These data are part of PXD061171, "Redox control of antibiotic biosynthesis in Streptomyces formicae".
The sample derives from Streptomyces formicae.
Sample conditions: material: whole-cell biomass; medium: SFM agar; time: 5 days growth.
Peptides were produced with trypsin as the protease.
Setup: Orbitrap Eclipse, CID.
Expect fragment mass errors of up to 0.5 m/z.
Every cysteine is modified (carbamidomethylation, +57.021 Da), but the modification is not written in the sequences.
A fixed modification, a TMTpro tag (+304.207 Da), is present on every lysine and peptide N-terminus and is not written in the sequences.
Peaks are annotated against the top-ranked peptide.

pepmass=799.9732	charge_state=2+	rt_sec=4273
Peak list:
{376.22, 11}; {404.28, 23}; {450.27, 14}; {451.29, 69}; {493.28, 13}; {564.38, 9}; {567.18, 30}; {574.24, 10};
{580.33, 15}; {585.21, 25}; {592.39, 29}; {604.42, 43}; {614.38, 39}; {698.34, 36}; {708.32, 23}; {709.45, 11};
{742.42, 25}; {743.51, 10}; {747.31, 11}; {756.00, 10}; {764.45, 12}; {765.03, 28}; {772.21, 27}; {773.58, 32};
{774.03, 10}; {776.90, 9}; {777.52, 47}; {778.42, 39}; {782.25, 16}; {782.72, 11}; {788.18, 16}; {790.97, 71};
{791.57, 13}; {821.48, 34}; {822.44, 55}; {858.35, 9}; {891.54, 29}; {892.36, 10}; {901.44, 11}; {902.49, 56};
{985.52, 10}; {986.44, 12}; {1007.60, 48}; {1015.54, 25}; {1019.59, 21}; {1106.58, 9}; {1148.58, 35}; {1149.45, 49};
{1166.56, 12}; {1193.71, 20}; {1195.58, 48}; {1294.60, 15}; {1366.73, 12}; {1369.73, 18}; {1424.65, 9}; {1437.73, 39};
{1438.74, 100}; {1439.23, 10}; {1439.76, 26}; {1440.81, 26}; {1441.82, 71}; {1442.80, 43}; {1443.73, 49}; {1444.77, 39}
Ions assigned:
  451.29 y1
  493.28 b2
  564.38 a3
  574.24 b3-H2O
  580.33 y2
  592.39 b3
  708.32 y3
  709.45 y3 13C
  790.97 prec-H2O++
  821.48 y4
  891.54 b5
  892.36 b5 13C
  1007.60 y5
  1019.59 b6
  1106.58 y6
  1148.58 b7
  1193.71 y7
Best match: TSVWLQEK
How sure: confident
Other possibilities: none found
Mods: only the fixed ones | Formula: C61[13C]14H121N13[15N]4O20 | Calculated mass: 1597.9325 Da | Error: -0.4 ppm | Share of listed intensity explained: 26% | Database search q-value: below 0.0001 | Protein's organism: Streptomyces formicae | Measured neutral mass: 1597.932 Da